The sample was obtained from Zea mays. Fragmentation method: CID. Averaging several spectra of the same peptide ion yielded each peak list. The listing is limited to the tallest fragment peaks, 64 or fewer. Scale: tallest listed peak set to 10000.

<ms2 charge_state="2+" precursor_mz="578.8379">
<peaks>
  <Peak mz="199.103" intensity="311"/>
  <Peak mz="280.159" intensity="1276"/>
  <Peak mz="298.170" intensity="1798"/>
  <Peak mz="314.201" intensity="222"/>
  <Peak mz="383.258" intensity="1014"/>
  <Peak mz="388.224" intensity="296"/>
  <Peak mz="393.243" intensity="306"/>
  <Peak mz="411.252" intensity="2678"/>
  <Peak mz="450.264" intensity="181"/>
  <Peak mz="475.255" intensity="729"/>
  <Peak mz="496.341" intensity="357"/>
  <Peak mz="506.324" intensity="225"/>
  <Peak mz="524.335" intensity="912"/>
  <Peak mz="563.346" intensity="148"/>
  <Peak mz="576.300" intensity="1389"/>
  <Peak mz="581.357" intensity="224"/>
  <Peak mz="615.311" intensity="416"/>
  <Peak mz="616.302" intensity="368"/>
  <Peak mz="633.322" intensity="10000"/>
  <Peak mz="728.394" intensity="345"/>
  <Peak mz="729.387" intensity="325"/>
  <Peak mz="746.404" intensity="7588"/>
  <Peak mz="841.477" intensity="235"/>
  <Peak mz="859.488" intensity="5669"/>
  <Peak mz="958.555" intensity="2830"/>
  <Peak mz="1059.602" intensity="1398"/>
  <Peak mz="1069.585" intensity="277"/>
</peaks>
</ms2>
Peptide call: PTVLIGTSGVGR
How sure: 0.99
Elemental formula: C50H89N15O16; Calculated monoisotopic mass: 1155.6612 Da; Explained intensity: 99%; Bonds covered: 8 of 11; From protein: NADP-dependent malic enzyme, chloroplastic (MOD1, P16243); Location: 457-468; Order not fixed by the main ion series: G9-R12
Interpreted peaks: 388.224 is y4, 475.255 is y5, 576.300 is y6, 633.322 is y7, 746.404 is y8, 859.488 is y9, 958.555 is y10, 1059.602 is y11, 199.103 is b2, 298.170 is b3, 411.252 is b4, 524.335 is b5, 581.357 is b6, 615.311 is y7-H2O, 616.302 is y7-NH3, 728.394 is y8-H2O, 841.477 is y9-H2O, 280.159 is b3-H2O, 393.243 is b4-H2O, 506.324 is b5-H2O, 563.346 is b6-H2O, 383.258 is a4, 496.341 is a5, 314.201 is TVL internal, 729.387 is y8-H2O M+1